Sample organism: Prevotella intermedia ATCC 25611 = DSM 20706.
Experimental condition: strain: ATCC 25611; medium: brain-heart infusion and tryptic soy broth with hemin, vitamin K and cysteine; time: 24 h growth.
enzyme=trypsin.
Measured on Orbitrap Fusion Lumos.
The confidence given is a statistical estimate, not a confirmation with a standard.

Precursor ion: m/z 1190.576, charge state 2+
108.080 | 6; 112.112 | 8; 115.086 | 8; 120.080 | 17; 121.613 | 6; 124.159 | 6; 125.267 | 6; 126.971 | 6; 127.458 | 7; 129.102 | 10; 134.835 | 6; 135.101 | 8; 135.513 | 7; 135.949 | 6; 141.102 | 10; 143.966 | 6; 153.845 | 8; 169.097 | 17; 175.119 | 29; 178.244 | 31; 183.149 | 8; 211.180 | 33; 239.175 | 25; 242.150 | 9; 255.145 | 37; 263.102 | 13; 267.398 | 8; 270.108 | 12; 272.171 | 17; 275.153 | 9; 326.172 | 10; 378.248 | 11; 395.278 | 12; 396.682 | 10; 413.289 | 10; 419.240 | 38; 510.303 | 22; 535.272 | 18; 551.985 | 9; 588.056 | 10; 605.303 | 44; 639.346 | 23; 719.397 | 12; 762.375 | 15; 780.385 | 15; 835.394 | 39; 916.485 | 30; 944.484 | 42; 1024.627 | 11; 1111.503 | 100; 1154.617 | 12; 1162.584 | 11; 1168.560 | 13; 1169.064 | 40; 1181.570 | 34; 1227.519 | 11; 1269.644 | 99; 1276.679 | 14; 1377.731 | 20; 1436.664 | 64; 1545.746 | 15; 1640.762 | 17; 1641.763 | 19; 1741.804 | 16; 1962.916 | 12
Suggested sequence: (+26.02)-IVRDETGFPLDFETEGEFPR - 85%
Modified residues: an acetaldehyde adduct on the N-terminus
Share of listed intensity explained: 67%
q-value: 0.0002
Neutral mass: 2379.137 Da
Order not shown by the fragments: I1-V2, G7-F8, P9-L10, F12-E13, T14-E15, G16-E17
Annotated peaks: 112.112 (a1), 120.080 (imm F), 175.119 (y1), 211.180 (a2), 239.175 (b2), 255.145 (y2-NH3), 263.102 (internal-DF), 272.171 (y2), 326.172 (internal-PLD), 378.248 (b3-NH3), 395.278 (b3), 419.240 (y3), 510.303 (b4), 605.303 (y5), 639.346 (b5), 780.385 (b7-NH3), 835.394 (y7), 916.485 (a8), 944.484 (b8), 1111.503 (y9), 1154.617 (b10), 1181.570 (p-H2O 2+), 1269.644 (b11), 1436.664 (y12), 1545.746 (b13), 1640.762 (y14), 1641.763 (y14 isotope), 1741.804 (y15)